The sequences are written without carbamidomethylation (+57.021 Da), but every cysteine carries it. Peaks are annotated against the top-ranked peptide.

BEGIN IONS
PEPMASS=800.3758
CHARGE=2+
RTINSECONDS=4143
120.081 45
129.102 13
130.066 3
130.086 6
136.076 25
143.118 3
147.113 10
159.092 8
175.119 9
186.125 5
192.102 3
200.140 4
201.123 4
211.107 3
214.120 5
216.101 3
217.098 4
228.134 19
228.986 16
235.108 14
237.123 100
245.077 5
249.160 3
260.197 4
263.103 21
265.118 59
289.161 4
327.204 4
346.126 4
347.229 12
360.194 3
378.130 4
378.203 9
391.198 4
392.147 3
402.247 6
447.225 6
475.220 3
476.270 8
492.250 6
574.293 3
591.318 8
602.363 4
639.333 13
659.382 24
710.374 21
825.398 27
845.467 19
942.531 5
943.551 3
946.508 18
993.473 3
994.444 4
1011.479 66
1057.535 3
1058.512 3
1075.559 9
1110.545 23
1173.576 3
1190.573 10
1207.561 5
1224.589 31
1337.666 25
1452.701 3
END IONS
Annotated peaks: 120.081 immonium F; 159.092 immonium W; 175.119 y1; 235.108 a2; 263.103 b2; 289.161 y2; 327.204 internal VIN; 346.126 internal DET; 378.130 internal DFD; 392.147 internal FDE; 402.247 y3; 602.363 y5; 659.382 y6; 845.467 y7; 946.508 y8; 1057.535 y9-H2O; 1058.512 y9-NH3; 1075.559 y9; 1173.576 y10-NH3; 1190.573 y10; 1337.666 y11; 1452.701 y12
Candidate: FDFDETWGTVINR, probability 99%
Theoretical neutral mass: 1598.7365 Da
Precursor mass error: +0.3 ppm
Share of listed intensity explained: 30%
Bond coverage: 11 of 12
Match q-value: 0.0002
Precursor neutral mass: 1598.737 Da

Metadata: Digest: trypsin. Spectra were recorded on Orbitrap Exploris 480 using HCD fragmentation.